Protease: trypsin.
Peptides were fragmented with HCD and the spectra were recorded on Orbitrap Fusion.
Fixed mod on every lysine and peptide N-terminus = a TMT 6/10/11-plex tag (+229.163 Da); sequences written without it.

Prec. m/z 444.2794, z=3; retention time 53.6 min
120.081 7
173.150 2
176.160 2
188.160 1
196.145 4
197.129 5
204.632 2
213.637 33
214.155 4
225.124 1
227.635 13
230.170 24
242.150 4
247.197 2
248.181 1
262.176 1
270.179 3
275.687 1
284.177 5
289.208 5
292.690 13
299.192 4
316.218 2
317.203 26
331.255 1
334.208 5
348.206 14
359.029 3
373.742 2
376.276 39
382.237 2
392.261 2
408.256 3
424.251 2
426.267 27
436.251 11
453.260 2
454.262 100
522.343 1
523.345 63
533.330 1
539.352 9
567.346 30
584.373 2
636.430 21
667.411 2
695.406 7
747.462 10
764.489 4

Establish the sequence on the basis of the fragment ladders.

The precursor appears at m/z 444.2794 with charge 3+; its neutral mass is 1329.816 Da.

The y ladder begins at 19.018 (water plus a proton) and is read from the C-terminus:
y1 376.276: +357.258 = K(+229.16)
y2 523.345: +147.069 = F
y3 636.430: +113.085 = L/I
y4 764.489: +128.059 = Q
From: last y ion; to: whole peptide (MH+); difference: 566.33 = an unread stretch

From a start of one proton (1.007), the b ions read from the N-terminal end:
b1 317.203: +316.196 = S with the terminal +229.16
b2 454.262: +137.059 = H
b3 567.346: +113.084 = L/I
b4 695.406: +128.060 = Q
Delta (MH+ - H2O - last b): 617.41 = an unread stretch

Matched to SHLQIFK, 1329.817 Da calc. The masses do not tell L from I, so that choice is not read from the ladders.

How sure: 0.99
Ion assignments: 120.081 imm(F), 214.155 internal LQ-28, 227.635 b2^2, 230.170 tag ion, 242.150 internal LQ, 262.176 y2^2, 284.177 b3^2, 289.208 a1, 317.203 b1, 348.206 b4^2, 376.276 y1, 426.267 a2, 436.251 b2-18, 454.262 b2, 523.345 y2, 539.352 a3, 567.346 b3, 636.430 y3, 667.411 a4, 695.406 b4, 747.462 y4-17, 764.489 y4